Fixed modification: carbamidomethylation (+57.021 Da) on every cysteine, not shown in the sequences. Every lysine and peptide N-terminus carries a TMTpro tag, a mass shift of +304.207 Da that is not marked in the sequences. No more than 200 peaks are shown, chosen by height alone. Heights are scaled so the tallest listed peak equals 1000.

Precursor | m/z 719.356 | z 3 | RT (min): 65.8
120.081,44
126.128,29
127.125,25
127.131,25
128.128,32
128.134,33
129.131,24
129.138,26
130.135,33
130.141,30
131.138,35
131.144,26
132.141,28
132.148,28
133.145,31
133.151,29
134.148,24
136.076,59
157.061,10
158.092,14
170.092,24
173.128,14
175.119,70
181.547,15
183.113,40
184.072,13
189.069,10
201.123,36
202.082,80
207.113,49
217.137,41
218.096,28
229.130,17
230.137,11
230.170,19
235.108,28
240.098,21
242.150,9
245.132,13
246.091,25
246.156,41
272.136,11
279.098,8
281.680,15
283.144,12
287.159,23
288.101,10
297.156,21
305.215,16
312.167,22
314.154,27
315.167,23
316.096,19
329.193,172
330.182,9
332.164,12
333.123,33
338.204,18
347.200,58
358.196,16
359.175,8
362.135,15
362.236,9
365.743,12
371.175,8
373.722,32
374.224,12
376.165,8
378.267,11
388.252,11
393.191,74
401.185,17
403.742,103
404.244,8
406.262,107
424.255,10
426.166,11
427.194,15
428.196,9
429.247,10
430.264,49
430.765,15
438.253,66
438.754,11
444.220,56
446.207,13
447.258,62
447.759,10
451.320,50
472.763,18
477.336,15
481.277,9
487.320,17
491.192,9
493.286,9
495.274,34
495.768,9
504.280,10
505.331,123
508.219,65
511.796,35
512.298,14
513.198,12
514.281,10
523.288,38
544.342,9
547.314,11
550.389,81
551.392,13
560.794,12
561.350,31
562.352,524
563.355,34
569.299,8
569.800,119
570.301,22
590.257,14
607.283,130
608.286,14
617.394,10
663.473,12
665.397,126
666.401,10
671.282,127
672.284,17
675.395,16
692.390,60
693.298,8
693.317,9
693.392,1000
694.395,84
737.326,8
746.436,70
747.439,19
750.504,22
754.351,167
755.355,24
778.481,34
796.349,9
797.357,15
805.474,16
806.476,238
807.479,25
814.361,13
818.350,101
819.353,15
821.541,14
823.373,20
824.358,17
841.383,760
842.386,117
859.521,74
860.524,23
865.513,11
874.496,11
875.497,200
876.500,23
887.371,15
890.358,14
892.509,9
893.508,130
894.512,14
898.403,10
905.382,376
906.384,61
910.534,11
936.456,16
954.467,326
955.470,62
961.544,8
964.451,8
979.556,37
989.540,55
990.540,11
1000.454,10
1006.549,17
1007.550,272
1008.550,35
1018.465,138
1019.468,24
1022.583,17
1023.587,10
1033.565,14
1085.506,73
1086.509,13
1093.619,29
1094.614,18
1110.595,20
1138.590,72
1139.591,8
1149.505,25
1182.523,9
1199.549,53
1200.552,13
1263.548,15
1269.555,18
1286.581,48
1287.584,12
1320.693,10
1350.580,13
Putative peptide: TVGMLSNMISFYDM(+15.99)AR
Conf.: 99%
Modifications: oxidation on M14
Formula: C87[13C]7H151N21[15N]2O28S3
Matched intensity: 79%
Bond coverage: 15 of 15
From protein: V-type proton ATPase catalytic subunit A (Atp6v1a, P50516)
Location: 537-552
Organism: Mus musculus
Precursor neutral mass: 2155.046 Da
Assignments: 120.081 F immonium, 126.128 reporter ion, 127.125 reporter ion, 127.131 reporter ion, 128.128 reporter ion, 128.134 reporter ion, 129.131 reporter ion, 129.138 reporter ion, 130.135 reporter ion, 130.141 reporter ion, 131.138 reporter ion, 131.144 reporter ion, 132.141 reporter ion, 132.148 reporter ion, 133.145 reporter ion, 133.151 reporter ion, 134.148 reporter ion, 136.076 Y immonium, 158.092 y1-NH3, 173.128 LS-CO internal, 175.119 y1, 183.113 LS-H2O internal, 184.072 SN-H2O internal, 189.069 GM internal, 201.123 LS internal, 202.082 SN internal, 207.113 SF-CO internal, 217.137 ML-CO internal, 218.096 NM-CO internal, 229.130 y2-NH3, 235.108 SF internal, 245.132 ML internal, 246.091 NM internal, 246.156 y2, 279.098 YD internal, 297.156 LSN-H2O internal, 305.215 cleaved tag, 314.154 MLS-H2O internal, 315.167 LSN internal, 329.193 y3-CH4SO, 332.164 MLS internal, 333.123 SNM internal, 359.175 NMI internal, 376.165 y3-NH3, 378.267 a1, 393.191 y3, 406.262 b1, 426.166 FYD internal, 444.220 y4-CH4SO, 446.207 MLSN internal, 477.336 a2, 487.320 b2-H2O, 491.192 y4-NH3, 505.331 b2, 508.219 y4, 513.198 SFYD internal, 544.342 b3-H2O, 562.352 b3, 563.355 b3 isotope, 607.283 y5-CH4SO, 608.286 y5-CH4SO isotope, 665.397 a4, 666.401 a4 isotope, 671.282 y5, 672.284 y5 isotope, 693.392 b4, 694.395 b4 isotope, 754.351 y6-CH4SO, 755.355 y6-CH4SO isotope, 778.481 a5, 806.476 b5, 807.479 b5 isotope, 818.350 y6, 819.353 y6 isotope, 841.383 y7-CH4SO, 842.386 y7-CH4SO isotope, 865.513 a6, 875.497 b6-H2O, 876.500 b6-H2O isotope, 887.371 y7-H2O, 893.508 b6, 894.512 b6 isotope, 905.382 y7, 906.384 y7 isotope, 954.467 y8-CH4SO, 955.470 y8-CH4SO isotope, 979.556 a7, 989.540 b7-H2O, 990.540 b7-H2O isotope, 1000.454 y8-H2O, 1007.550 b7, 1008.550 b7 isotope, 1018.465 y8, 1019.468 y8 isotope, 1085.506 y9-CH4SO, 1086.509 y9-CH4SO isotope, 1110.595 a8, 1138.590 b8, 1139.591 b8 isotope, 1149.505 y9, 1199.549 y10-CH4SO, 1200.552 y10-CH4SO isotope, 1263.548 y10, 1286.581 y11-CH4SO, 1287.584 y11-CH4SO isotope, 1320.693 b10-H2O, 1350.580 y11

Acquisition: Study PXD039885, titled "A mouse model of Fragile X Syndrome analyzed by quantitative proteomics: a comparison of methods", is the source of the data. The origin of the sample is Mus musculus. Sample details: material: cerebellum; tmt mix: wild type and Fmr1 knockout. Proteolysis was carried out with trypsin. These are HCD spectra acquired on Orbitrap Eclipse.